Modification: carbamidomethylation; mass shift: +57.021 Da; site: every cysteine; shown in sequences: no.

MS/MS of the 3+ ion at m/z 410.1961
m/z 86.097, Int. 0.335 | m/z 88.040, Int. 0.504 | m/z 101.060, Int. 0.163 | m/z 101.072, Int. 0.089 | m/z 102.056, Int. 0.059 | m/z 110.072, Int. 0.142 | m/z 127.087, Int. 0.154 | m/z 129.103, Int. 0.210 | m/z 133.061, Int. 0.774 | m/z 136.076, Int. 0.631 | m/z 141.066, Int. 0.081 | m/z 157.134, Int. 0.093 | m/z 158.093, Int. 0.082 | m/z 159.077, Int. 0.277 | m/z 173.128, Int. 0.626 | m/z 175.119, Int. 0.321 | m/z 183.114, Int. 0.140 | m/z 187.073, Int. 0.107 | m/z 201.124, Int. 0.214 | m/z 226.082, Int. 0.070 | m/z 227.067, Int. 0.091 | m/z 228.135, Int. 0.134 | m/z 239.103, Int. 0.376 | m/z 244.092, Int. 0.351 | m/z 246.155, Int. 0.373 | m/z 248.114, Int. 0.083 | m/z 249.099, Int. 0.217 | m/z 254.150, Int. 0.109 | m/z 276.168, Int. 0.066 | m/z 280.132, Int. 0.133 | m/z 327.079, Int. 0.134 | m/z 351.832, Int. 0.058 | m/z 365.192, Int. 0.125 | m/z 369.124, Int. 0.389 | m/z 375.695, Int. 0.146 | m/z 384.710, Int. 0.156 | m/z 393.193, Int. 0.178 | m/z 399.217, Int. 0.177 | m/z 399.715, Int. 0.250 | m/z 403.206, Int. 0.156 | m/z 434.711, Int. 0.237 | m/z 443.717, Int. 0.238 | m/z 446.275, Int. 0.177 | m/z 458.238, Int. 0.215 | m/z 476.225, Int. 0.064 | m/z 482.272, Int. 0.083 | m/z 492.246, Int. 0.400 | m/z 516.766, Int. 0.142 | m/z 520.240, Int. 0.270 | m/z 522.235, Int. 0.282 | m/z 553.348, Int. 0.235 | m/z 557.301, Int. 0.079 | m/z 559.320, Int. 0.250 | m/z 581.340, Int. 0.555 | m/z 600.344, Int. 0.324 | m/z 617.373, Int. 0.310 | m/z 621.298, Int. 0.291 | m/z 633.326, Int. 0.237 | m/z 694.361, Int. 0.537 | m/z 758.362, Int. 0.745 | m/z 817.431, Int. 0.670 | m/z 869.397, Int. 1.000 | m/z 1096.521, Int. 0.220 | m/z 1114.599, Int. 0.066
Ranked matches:
* DQVQHVEM(+15.99)AR, 0.99
Modified residues: oxidation on M8 | Molecular formula: C49H81N17O18S | Mass error: -0.1 ppm | Bond coverage: 8 of 9 | Observed mass: 1227.566 Da | Residues the ladder does not order: D1-Q2
Interpreted peaks:
a1	88.040
Q immonium	101.072
E immonium	102.056
H immonium	110.072
y1-NH3	158.093
y1	175.119
b2-H2O	226.082
b2-NH3	227.067
b2	244.092
y2	246.155
int. VQH	365.192
y3	393.193
y7-H2O++	434.711
y7++	443.717
y4-CH4SO	458.238
y4	522.235
y5-CH4SO	557.301
y5	621.298
y6-CH4SO	694.361
y6	758.362
y7-NH3	869.397
y9-NH3	1096.521

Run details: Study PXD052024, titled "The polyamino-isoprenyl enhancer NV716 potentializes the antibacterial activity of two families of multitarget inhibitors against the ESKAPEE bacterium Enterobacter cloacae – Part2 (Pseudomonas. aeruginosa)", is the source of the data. Organism of origin: Pseudomonas aeruginosa BWHPSA046. Recorded for this sample: strain: PAO1; material: total cell lysate; extract: streptavidin enrichment of desthiobiotin-clicked proteins. Cleaved with trypsin. The measurements were made on Q Exactive Plus. The software merged each recognised isotope cluster into one peak at charge 1.